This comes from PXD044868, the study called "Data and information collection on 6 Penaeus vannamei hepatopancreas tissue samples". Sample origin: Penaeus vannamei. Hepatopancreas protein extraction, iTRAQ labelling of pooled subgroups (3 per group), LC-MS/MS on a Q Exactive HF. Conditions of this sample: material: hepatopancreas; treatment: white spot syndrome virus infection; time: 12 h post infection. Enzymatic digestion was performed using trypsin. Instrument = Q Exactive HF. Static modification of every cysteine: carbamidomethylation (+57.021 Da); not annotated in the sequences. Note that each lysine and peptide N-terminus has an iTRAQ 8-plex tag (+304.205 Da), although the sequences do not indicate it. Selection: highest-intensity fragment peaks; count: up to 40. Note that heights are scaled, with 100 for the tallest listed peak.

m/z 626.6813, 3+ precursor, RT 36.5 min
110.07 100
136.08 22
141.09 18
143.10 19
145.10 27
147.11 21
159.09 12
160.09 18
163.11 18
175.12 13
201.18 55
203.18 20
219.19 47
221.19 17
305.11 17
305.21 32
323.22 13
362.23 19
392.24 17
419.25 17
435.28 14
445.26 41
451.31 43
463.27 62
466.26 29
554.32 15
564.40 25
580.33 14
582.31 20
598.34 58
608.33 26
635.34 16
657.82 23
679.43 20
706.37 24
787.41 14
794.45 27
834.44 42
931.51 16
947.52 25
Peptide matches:
1. SWGAQLHDDLK	almost certain
PTMs: only the fixed ones
Error: -1.9 ppm
Matched intensity: 39%
Bond coverage: 9 of 10
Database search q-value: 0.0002
Source protein: nicotinamidase (C7M84_000007, A0A423TXX2)
Species: Penaeus vannamei
Residues whose order the peaks leave open: W2-G3
Peak annotations: {"Imm-H": 110.07, "Imm-W": 159.09, "b1+": 392.24, "y1+": 451.31, "y5++": 466.26, "y2+": 564.40, "b3+": 635.34, "b9++": 657.82, "y3+": 679.43, "b4+": 706.37, "y4+": 794.45, "b5+": 834.44, "y5+": 931.51, "b6+": 947.52}